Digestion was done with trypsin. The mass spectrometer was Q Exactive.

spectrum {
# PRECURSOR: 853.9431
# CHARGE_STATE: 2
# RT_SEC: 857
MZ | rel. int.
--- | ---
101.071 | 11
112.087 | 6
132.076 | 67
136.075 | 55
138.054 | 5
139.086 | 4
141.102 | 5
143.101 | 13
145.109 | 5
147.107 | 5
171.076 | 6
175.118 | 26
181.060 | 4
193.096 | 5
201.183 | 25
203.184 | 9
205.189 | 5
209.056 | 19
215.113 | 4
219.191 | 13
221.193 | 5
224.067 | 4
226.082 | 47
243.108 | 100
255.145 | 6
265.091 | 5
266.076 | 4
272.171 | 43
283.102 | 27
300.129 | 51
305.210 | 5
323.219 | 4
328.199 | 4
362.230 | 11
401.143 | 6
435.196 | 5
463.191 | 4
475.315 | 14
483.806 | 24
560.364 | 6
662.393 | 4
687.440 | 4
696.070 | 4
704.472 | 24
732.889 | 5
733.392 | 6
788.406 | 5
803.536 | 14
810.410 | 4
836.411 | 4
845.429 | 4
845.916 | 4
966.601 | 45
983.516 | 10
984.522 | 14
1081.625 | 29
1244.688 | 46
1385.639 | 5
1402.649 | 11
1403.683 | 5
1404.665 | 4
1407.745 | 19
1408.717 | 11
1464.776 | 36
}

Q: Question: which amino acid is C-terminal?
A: It is arginine (R).

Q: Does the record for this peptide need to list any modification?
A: Yes, it bears an iTRAQ 8-plex tag on K9.

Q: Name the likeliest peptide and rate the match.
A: NQGYYDYVK(itraq8)PR
Conf.: 0.99
Other candidates: -

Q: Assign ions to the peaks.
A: 101.071 (imm Q) | 112.087 (imm R-NH3) | 136.075 (imm Y) | 175.118 (y1) | 215.113 (a2) | 226.082 (b2-NH3) | 243.108 (b2) | 255.145 (y2-NH3) | 272.171 (y2) | 283.102 (b3-NH3) | 300.129 (b3) | 305.210 (whole tag) | 435.196 (a4) | 463.191 (b4) | 483.806 (y5++) | 687.440 (y3-NH3) | 704.472 (y3) | 732.889 (y9++) | 733.392 (y9++ isotope) | 788.406 (y10-NH3++) | 803.536 (y4) | 845.429 (precursor-NH3++) | 966.601 (y5) | 1081.625 (y6) | 1244.688 (y7) | 1407.745 (y8) | 1464.776 (y9)

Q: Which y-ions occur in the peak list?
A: y1, y2, y3, y4, y5, y6, y7, y8 and y9.

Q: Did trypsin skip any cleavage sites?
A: The peptide contains none.

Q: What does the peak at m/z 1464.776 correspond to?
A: Assignment for m/z 1464.776: y9, i.e. the last 9 residues (GYYDYVKPR), charge 1+.

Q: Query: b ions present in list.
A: b2, b3 and b4.